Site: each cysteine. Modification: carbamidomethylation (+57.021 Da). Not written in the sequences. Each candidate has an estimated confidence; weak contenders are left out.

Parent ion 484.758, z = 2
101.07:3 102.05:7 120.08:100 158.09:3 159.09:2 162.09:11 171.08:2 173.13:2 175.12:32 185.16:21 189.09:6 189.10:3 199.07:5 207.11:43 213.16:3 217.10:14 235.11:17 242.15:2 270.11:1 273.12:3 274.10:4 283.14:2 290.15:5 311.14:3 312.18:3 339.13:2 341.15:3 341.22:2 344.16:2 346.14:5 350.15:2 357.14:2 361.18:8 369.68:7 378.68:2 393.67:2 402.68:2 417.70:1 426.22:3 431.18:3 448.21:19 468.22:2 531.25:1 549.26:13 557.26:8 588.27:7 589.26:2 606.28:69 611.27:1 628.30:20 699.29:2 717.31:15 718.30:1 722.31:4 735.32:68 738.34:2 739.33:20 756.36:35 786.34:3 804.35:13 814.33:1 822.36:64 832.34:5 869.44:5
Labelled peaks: 175.12: y1+ +R; 312.18: y2+ +H; 426.22: y3+ +N; 557.26: y4+ +M; 628.30: y5+ +A; 756.36: y6+ +Q; 378.68: y6++; 869.44: y7+ +I; 213.16: b2+ +VI; 341.22: b3+ +Q; 158.09: y1-NH3+; 611.27: y5-NH3+; 739.33: y6-NH3+; 185.16: a2+; 101.07: imm(Q)
Possible sequences:
1. VIQAMNHR (confidence 0.99)
Calculated monoisotopic mass: 967.5022 Da; Intensity explained: 22%; Backbone bonds with an ion: 7 of 7; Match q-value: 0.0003; Stretches of unproven order: none

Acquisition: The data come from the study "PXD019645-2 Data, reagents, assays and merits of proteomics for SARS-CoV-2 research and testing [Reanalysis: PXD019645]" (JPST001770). Proteolytic enzyme: trypsin. The mass spectrometer was Orbitrap Fusion Lumos.